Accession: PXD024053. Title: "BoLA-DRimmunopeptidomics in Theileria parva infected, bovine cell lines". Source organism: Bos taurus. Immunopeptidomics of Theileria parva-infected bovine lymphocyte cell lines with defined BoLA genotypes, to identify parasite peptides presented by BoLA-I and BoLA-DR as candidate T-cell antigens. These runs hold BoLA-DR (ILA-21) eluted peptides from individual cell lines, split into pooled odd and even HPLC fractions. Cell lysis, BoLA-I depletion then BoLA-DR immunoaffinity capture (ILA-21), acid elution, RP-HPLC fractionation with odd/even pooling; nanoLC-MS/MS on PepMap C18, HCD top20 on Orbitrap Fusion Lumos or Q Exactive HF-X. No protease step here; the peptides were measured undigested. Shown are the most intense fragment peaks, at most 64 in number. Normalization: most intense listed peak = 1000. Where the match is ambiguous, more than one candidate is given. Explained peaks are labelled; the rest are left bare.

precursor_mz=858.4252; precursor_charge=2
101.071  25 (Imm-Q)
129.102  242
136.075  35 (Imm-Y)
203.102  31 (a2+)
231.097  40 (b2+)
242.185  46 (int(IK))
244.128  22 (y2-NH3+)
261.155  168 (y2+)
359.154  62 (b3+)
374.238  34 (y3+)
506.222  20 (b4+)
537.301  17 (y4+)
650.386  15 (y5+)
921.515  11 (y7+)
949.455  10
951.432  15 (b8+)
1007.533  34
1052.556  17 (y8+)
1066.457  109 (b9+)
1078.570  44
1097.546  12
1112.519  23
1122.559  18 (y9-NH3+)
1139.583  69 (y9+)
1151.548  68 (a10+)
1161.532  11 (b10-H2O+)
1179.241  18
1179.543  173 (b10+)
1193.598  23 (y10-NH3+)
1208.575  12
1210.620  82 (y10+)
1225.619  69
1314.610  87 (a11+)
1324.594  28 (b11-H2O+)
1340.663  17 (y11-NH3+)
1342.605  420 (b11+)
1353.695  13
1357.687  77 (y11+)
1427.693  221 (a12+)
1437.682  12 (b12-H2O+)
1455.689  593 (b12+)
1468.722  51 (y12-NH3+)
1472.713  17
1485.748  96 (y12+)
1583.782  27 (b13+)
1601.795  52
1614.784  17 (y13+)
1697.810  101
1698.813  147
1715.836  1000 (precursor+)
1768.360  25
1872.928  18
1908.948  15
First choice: TEQFASMRDLYIKN [99%]
Modified residues: none
Calculated monoisotopic mass: 1714.8349 Da
Mass error: +0.6 ppm
Cleavages seen: 13 of 13
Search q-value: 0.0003
Measured neutral mass: 1714.836 Da